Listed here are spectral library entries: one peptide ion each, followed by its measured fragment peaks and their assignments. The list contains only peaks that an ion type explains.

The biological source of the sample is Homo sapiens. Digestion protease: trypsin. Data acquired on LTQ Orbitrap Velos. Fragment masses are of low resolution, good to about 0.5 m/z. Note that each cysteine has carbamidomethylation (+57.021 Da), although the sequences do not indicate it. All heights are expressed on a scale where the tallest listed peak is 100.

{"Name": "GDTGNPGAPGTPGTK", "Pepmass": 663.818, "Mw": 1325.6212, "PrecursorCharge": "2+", "ms2": {"305.31": [37, "y3"],"402.42": [24, "y4"],"427.26": [29, "b5-H2O"],"428.26": [38, "b5-NH3"],"441.81": [36, "y10++"],"560.47": [75, "y6"],"577.86": [48, "y13++"],"635.27": [26, "y14++"],"670.38": [82, "b8"],"882.54": [100, "y10"]}}
Est. probability: 0.99

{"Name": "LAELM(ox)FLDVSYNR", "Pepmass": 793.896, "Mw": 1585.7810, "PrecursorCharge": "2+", "ms2": {"452.24": [20, "y3"],"522.29": [8, "y4-NH3"],"539.23": [100, "y4"],"540.35": [25, "y4 isotope"],"574.29": [15, "b5"],"637.46": [15, "y10++"],"638.30": [44, "y5"],"702.08": [8, "y11++"],"721.30": [18, "b6"],"722.38": [10, "b6 isotope"],"753.26": [87, "y6"],"754.17": [33, "y6 isotope"],"834.42": [18, "b7"],"866.47": [54, "y7"],"867.56": [18, "y7 isotope"],"949.50": [16, "b8"],"950.57": [10, "b8 isotope"],"1013.44": [68, "y8"],"1014.50": [29, "y8 isotope"],"1048.56": [46, "b9"],"1049.59": [19, "b9 isotope"],"1135.54": [15, "b10"],"1160.52": [48, "y9"],"1161.51": [21, "y9 isotope"],"1273.57": [11, "y10"]}}
Est. probability: 0.99

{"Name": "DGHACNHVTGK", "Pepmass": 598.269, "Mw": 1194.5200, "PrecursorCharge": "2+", "ms2": {"353.20": [25, "a4"],"512.58": [100, "y9++"],"541.14": [59, "b5 or y5"],"815.46": [43, "y7"],"886.40": [84, "y8"],"887.53": [41, "y8 isotope"],"891.46": [36, "b8"]}}
Est. probability: 0.99

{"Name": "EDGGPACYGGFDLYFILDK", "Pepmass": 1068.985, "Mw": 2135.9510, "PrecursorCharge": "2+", "ms2": {"375.12": [13, "y3"],"488.20": [14, "y4"],"509.21": [21, "b6-H2O"],"635.36": [22, "y5"],"669.23": [12, "b7-H2O"],"798.39": [14, "y6"],"850.32": [16, "b8"],"889.77": [40, "y15++"],"911.50": [15, "y7"],"912.50": [9, "y7 isotope"],"918.63": [21, "y16++"],"946.97": [35, "y17++"],"1026.45": [33, "y8"],"1027.58": [13, "y8 isotope"],"1173.61": [16, "y9"],"1230.63": [35, "y10"],"1231.61": [12, "y10 isotope"],"1287.62": [100, "y11"],"1288.61": [63, "y11 isotope"],"1321.48": [12, "b13-H2O"],"1339.54": [9, "b13"],"1450.70": [77, "y12"],"1451.78": [47, "y12 isotope"],"1502.48": [14, "b14"],"1503.58": [16, "b14 isotope"],"1610.79": [36, "y13"],"1611.80": [27, "y13 isotope"],"1762.75": [10, "b16"],"1763.71": [11, "b16 isotope"]}}
Est. probability: 0.99